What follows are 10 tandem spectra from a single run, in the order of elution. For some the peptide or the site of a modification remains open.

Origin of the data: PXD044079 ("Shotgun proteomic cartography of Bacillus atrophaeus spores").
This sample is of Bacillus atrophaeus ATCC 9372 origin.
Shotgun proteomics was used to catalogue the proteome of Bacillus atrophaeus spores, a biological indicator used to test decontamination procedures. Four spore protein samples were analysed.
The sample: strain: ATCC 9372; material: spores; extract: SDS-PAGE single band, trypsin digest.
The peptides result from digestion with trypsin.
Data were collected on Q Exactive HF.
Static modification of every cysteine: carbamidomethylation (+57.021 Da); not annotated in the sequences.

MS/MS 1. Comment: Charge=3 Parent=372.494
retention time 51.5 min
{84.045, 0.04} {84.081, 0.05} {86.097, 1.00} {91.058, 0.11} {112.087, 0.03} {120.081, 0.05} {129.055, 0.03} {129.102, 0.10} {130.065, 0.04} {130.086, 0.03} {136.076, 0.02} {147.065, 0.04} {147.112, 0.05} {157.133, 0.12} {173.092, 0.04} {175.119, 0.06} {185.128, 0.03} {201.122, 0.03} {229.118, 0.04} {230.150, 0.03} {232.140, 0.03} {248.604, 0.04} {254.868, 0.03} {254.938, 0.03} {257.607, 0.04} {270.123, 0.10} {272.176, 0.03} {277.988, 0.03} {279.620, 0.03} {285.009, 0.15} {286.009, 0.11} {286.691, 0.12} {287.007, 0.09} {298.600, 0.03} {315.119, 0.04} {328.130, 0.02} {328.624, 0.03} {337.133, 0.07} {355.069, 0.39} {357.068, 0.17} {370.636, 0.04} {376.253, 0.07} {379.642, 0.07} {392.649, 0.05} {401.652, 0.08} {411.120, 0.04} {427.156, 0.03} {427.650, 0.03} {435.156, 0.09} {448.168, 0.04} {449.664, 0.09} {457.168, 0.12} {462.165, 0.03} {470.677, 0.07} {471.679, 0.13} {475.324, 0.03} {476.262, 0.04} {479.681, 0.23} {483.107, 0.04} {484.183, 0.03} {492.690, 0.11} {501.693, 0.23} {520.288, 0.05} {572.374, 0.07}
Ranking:
* LAEEDPTFR plus a calcium ion in place of two protons (+37.947 Da), site not determined - 0.90
From protein: Elongation factor G (fusA, A0ABN3ZF15)
Position in protein: 429-437
Ion assignments:
86.10	imm(L/I)
501.69	y_8 2+
157.13	a_2
457.17	y_7-H2O 2+
492.69	y_8-H2O 2+
401.65	y_6 2+
337.13	y_5 2+
175.12	y_1
392.65	y_6-H2O 2+
120.08	imm(F)
520.29	y_4
84.05	imm(E-H2O)
112.09	imm(R-NH3)
328.62	y_5-NH3 2+
185.13	b_2
328.13	y_5-H2O 2+

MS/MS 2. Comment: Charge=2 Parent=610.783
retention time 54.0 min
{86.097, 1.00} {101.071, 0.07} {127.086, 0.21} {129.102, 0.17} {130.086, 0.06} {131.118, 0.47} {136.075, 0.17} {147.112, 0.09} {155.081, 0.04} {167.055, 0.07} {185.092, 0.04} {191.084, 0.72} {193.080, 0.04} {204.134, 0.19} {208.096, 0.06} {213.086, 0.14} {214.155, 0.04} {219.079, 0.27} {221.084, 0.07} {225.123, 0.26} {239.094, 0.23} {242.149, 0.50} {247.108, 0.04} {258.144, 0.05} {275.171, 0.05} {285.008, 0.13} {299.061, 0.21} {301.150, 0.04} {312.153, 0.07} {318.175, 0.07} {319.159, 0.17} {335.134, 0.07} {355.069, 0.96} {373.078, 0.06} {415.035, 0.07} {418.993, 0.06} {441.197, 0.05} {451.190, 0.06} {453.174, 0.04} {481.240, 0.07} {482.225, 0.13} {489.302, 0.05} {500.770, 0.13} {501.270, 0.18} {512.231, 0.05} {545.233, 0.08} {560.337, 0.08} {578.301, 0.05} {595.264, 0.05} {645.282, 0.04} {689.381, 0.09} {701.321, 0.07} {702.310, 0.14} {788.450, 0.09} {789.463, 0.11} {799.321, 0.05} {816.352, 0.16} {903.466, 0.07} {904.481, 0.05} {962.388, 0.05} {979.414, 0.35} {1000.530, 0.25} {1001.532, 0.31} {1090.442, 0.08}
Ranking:
* LQYNGYYN(deam)GK - 0.95
Intensity explained: 39%
Bond coverage: 8 of 9
From protein: Spore cortex-lytic enzyme (BATR1942_09345, A0ABM5LYN7)
Position in protein: 51-60
Residues the ladder does not order: L1-Q2
Ion assignments:
86.10	imm(L/I)
242.15	b_2
979.41	y_8
225.12	b_2-NH3
204.13	y_2
136.08	imm(Y)
319.16	y_3
129.10	y_1-H2O
816.35	y_7
702.31	y_6
482.23	y_4
147.11	y_1
1090.44	y_9-NH3
101.07	imm(Q)
335.13	internal YNG
130.09	y_1-NH3
962.39	y_8-NH3
799.32	y_7-NH3
214.16	a_2
645.28	y_5
301.15	y_3-H2O

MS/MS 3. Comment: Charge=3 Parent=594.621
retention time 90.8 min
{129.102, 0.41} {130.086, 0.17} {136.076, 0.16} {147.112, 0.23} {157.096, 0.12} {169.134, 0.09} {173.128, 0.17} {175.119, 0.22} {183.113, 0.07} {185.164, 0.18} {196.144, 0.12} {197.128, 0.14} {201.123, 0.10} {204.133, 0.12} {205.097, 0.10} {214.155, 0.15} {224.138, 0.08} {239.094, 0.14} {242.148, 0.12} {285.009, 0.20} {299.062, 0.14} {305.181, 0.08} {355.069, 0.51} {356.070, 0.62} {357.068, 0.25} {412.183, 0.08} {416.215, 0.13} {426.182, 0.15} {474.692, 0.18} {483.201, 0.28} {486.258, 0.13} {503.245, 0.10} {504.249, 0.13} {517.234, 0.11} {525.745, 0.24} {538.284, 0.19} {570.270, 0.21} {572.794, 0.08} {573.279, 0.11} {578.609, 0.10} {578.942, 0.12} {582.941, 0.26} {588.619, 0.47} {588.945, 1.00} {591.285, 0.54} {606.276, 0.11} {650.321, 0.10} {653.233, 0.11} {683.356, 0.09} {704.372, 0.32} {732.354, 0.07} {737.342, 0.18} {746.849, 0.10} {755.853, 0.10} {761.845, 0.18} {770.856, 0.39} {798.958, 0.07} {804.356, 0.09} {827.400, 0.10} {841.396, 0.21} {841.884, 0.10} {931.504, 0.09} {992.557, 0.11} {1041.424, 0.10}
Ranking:
* QLSVGQAENLLSSQNR, carrying a calcium ion in place of two protons (+37.947 Da) at an undetermined site - 0.40
* none of these - 0.60
Ion assignments:
588.95	p-NH3 3+
591.29	y_5
588.62	p-H2O 3+
770.86	y_14 2+
704.37	y_6
175.12	y_1
761.85	y_14-H2O 2+
214.16	a_2
504.25	y_4
416.22	internal LSSQ
242.15	b_2
573.28	y_5-H2O
827.40	y_15 2+
931.50	y_8
224.14	b_2-H2O

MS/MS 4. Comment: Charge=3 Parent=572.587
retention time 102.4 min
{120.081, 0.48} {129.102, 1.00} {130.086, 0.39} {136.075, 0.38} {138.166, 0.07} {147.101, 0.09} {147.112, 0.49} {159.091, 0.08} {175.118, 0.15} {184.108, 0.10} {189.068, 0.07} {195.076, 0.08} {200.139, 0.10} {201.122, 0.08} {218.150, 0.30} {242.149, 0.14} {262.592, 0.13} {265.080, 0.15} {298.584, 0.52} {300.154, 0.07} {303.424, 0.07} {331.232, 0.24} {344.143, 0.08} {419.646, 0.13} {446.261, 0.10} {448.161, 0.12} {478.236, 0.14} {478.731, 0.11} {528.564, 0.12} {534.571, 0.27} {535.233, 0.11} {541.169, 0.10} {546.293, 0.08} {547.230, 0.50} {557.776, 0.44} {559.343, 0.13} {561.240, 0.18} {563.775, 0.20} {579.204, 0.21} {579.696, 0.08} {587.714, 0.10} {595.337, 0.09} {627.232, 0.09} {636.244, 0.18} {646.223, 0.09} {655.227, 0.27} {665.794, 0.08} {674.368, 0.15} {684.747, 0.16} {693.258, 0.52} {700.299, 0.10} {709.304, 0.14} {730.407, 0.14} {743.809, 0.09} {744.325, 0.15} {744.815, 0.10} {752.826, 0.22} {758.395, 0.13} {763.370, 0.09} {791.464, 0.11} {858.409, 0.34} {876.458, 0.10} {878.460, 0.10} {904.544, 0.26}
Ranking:
* NPSSGDIEGFDIDIAK + a calcium ion in place of two protons (+37.947 Da) (site open) - 0.90
From protein: Glutamine ABC transporter (Glutamine-binding lipoprotein) (BATR1942_11435, A0ABM5LZH1)
Position in protein: 65-80
Ion assignments:
129.10	y_1-H2O
147.11	y_1
120.08	imm(F)
130.09	y_1-NH3
218.15	y_2
534.57	y_15 3+
331.23	y_3
752.83	y_14 2+
674.37	y_6
709.30	y_13 2+
559.34	y_5
878.46	y_8
184.11	a_2
200.14	y_2-H2O
446.26	y_4
700.30	y_13-H2O 2+
201.12	y_2-NH3
195.08	b_2-NH3
344.14	internal DID
665.79	y_12 2+
300.15	internal IEG

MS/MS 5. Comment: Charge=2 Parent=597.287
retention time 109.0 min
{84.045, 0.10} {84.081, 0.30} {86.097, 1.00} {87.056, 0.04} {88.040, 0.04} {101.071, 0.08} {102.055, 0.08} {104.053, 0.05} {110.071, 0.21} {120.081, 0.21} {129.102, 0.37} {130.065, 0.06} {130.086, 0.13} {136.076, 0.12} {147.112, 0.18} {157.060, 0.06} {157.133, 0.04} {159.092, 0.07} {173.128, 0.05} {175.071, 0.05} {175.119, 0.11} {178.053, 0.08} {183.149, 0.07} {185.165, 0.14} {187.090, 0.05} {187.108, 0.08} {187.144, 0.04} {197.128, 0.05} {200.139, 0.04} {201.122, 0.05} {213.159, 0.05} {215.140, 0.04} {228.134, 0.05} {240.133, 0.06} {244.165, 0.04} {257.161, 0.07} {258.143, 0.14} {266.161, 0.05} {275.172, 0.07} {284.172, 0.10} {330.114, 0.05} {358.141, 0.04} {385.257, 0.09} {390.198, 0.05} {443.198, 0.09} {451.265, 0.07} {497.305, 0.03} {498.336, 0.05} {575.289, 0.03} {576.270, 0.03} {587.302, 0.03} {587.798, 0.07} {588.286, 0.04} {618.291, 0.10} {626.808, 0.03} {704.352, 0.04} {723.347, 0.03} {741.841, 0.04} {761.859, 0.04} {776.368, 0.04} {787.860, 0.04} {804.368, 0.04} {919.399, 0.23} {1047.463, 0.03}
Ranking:
* M(ox)LD(-h2o)LFWDQK - 0.85
* none of these - 0.15
Intensity explained: 58%
Bond coverage: 6 of 8
From protein: Spermatogenesis-associated protein 20-like TRX domain-containing protein (BATR1942_18470, A0ABM5M3A2)
Position in protein: 509-517
Residues the ladder does not order: M1-D3
Ion assignments:
86.10	imm(L/I)
129.10	y_1-H2O
84.08	imm(K-NH3)
919.40	b_7
120.08	imm(F)
147.11	y_1
258.14	y_2-NH3
130.09	y_1-NH3
84.05	imm(Q-NH3)
618.29	b_5
101.07	imm(Q)
257.16	y_2-H2O
275.17	y_2
159.09	imm(W)
197.13	b_2-CH4SO
104.05	imm(M)
390.20	y_3
588.29	p-H2O 2+
88.04	imm(D)
358.14	b_3
804.37	b_6
723.35	y_5
576.27	y_4
1047.46	b_8

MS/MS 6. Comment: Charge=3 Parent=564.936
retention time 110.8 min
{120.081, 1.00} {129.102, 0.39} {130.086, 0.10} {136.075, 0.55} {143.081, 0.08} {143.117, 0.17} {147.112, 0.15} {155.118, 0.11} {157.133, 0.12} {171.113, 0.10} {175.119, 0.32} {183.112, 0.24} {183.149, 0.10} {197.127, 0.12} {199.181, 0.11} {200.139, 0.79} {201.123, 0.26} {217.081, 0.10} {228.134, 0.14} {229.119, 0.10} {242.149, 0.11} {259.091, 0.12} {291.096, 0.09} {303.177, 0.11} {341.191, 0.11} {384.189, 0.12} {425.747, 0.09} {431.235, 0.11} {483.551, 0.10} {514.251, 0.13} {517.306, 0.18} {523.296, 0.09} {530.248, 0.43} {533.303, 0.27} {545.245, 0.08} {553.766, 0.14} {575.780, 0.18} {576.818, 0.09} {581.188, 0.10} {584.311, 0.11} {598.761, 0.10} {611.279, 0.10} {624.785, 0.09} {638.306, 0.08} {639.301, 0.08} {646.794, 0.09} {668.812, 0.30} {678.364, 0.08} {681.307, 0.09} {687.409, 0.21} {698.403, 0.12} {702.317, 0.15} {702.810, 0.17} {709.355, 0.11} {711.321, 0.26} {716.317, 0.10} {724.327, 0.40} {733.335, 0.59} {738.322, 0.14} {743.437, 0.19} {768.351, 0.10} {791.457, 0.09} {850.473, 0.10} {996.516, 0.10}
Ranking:
* NIEADVYYGIQTLR + a calcium ion in place of two protons (+37.947 Da) (site open) - 0.90
From protein: Aspartate ammonia-lyase (BATR1942_10070, A0ABM5LYH3)
Position in protein: 19-32
Ion assignments:
200.14	a_2
733.34	y_12 2+
136.08	imm(Y)
724.33	y_12-H2O 2+
175.12	y_1
668.81	y_11 2+
687.41	y_6
517.31	y_4
228.13	b_2
581.19	b_5
850.47	y_7
996.52	y_8-NH3
624.79	y_10-NH3 2+
425.75	y_7 2+

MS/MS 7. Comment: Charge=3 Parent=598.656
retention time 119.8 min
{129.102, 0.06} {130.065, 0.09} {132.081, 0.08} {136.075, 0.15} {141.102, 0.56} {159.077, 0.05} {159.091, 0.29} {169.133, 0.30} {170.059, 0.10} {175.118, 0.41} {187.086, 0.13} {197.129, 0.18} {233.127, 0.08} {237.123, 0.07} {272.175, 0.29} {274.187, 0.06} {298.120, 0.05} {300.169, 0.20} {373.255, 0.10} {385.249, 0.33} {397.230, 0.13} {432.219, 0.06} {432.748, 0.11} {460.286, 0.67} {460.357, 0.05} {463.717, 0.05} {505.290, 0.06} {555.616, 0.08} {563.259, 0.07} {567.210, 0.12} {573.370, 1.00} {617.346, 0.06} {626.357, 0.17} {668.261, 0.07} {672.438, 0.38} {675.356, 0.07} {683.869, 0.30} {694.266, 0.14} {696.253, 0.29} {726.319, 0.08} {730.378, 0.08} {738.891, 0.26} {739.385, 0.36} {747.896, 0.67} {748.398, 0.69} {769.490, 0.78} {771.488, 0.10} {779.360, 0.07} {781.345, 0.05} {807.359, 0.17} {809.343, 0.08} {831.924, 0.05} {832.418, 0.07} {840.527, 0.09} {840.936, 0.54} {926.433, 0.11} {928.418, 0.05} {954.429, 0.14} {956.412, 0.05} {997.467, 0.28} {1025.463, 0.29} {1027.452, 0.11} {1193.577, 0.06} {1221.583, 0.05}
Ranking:
* IWQDEIFAPVLSVVR with a sodium ion in place of a proton (+21.982 Da) (unlocalised) - 0.90
From protein: Malonate-semialdehyde dehydrogenase (iolA, A0ABN3Z6U2)
Position in protein: 380-394
Ion assignments:
573.37	y_5
769.49	y_7
748.40	y_13 2+ isotope
747.90	y_13 2+
460.29	y_4
840.94	y_14 2+
175.12	y_1
672.44	y_6
739.39	y_13-NH3 2+
385.25	y_7 2+
169.13	internal PV-CO
683.87	y_12 2+
272.18	a_2
159.09	imm(W)
1025.46	b_8
997.47	a_8
738.89	y_13-H2O 2+
300.17	b_2
197.13	internal PV
807.36	b_6
626.36	y_11 2+
954.43	b_7
926.43	a_7
373.26	y_3
840.53	y_8
832.42	y_14-NH3 2+
675.36	y_12-NH3 2+
617.35	y_11-H2O 2+
274.19	y_2
1221.58	b_10
831.92	y_14-H2O 2+

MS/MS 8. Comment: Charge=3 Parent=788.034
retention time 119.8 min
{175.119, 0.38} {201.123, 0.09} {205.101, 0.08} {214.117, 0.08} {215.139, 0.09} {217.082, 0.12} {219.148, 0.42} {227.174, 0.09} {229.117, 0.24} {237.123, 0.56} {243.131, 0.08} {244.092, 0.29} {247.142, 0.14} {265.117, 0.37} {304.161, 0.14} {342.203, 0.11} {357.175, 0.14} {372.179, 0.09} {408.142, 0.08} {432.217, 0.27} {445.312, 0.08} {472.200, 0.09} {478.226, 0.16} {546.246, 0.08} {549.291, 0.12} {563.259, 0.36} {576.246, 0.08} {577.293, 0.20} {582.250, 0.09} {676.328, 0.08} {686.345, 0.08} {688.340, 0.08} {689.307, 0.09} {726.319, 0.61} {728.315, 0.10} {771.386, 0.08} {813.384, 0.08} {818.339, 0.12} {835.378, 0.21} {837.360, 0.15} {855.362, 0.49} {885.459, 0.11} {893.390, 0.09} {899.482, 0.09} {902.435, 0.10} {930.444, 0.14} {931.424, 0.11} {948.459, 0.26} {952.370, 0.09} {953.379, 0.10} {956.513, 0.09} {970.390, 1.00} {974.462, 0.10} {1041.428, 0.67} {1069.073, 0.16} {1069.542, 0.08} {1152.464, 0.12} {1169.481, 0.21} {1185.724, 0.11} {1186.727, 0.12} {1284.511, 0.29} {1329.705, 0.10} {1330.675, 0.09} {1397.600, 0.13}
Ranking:
* TYVNVEEILDQADEYM(ox)QER picked at isotope +1 - 0.85
* none of these - 0.15
Intensity explained: 28%
Bond coverage: 8 of 18
From protein: Spore photoproduct lyase (BATR1942_04730, A0ABM5LVC8)
Position in protein: 112-130
Residues the ladder does not order: T1-Y2, V3-N4, L9-M16
Ion assignments:
237.12	a_2
175.12	y_1
265.12	b_2
432.22	y_3
948.46	b_8
835.38	b_7
577.29	b_5
478.23	b_4
304.16	y_2
357.18	internal LDQ
930.44	b_8-H2O
342.20	internal ILD
931.42	b_8-NH3
472.20	internal NVEE
689.31	b_6-NH3

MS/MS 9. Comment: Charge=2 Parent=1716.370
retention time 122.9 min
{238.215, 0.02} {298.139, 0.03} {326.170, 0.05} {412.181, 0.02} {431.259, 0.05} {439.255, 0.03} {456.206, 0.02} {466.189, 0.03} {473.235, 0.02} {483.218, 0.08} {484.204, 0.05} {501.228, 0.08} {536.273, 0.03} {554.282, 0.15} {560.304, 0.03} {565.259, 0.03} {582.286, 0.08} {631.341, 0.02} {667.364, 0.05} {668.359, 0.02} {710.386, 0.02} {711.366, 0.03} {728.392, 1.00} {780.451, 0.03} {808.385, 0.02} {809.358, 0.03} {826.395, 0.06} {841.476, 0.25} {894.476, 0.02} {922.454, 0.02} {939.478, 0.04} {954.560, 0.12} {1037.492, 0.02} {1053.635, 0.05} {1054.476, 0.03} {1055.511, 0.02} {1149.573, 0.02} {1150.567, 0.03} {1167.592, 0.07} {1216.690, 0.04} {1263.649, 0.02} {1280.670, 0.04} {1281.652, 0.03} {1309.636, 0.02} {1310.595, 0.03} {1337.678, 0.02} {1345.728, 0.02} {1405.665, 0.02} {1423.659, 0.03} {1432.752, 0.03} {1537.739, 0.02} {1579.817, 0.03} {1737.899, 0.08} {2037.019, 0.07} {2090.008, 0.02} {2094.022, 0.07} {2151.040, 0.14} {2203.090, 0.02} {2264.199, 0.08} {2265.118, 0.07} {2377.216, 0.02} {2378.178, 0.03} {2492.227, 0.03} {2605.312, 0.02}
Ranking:
* SADNLPEVLDILGGPSDGTFSEYVIIPAENAVK picked at isotope +1 - 0.99
Intensity explained: 83%
Bond coverage: 20 of 32
From protein: Oxidoreductase (BATR1942_07305, A0ABN3Z8R7)
Position in protein: 93-125
Residues the ladder does not order: S1-L5, P6-V8, P15-D17, G18-T19, N30-K33
Ion assignments:
728.39	y_7
841.48	y_8
554.28	internal PEVLD
2151.04	y_21
954.56	y_9
483.22	b_5-H2O
582.29	internal PAENAV
501.23	b_5
1737.90	y_16
2037.02	y_19
2094.02	y_20
1167.59	b_11
826.40	b_8
1053.64	y_10
667.36	internal PEVLDI
326.17	internal PEV
431.26	y_4
484.20	b_5-NH3
1280.67	b_12
1216.69	y_11
939.48	b_9
711.37	y_7-NH3
560.30	y_5
1432.75	y_13
2492.23	y_24
439.26	internal LPEV
298.14	internal PAE
1150.57	b_11-NH3
1579.82	y_14
809.36	b_8-NH3
1263.65	b_12-NH3
631.34	y_6
1149.57	b_11-H2O
412.18	internal PAEN
1337.68	b_13
2605.31	y_25
710.39	y_7-H2O
473.24	a_5
1345.73	y_12
2377.22	y_23
1037.49	b_10-NH3
922.45	b_9-NH3
808.39	b_8-H2O

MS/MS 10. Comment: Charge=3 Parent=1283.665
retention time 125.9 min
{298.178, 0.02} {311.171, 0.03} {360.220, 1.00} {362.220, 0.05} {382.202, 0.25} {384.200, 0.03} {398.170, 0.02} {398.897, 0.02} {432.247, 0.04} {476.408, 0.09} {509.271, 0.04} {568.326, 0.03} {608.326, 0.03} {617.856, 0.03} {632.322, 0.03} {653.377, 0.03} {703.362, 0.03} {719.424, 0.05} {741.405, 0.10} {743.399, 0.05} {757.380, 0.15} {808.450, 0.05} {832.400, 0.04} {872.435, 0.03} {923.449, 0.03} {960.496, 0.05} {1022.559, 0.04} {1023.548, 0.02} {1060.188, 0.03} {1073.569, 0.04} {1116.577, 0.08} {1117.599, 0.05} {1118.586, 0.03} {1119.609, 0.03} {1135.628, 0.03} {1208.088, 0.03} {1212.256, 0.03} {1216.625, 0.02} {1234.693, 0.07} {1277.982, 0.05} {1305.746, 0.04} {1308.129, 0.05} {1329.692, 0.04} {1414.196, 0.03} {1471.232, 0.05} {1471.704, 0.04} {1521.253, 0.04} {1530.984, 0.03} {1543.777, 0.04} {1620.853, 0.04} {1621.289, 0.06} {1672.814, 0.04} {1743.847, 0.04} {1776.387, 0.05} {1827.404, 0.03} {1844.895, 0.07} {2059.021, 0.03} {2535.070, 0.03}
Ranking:
* VPTPNVSLVDLVAELN(deam)QDVTAEDVNAALKEAAEGDLK - 0.65
* VPTPNVSLVDLVAELNQ(deam)DVTAEDVNAALKEAAEGDLK - 0.30
The site of the modification is ambiguous.
From protein: Glyceraldehyde-3-phosphate dehydrogenase (BATR1942_14955, A0ABM5M1G9)
Position in protein: 234-270
Ion assignments, taking the likeliest candidate:
1234.69	b_12
1844.90	y_18
1621.29	y_31 2+
1277.98	p-NH3 3+
1308.13	y_25 2+
1776.39	y_34 2+
1117.60	b_11-H2O
960.50	y_9
808.45	b_8
1543.78	y_15
1471.70	y_28 2+
1743.85	y_17
1329.69	y_13
1521.25	y_29 2+
509.27	b_5
1305.75	b_13
832.40	y_8
1022.56	b_10
1672.81	y_16
1073.57	y_10
432.25	y_4
872.44	y_17 2+
632.32	y_6
1135.63	b_11
311.17	internal PNV
1118.59	b_11-NH3
1414.20	y_27 2+
703.36	y_7
2059.02	y_20
608.33	y_12 2+
1208.09	y_23 2+
298.18	b_3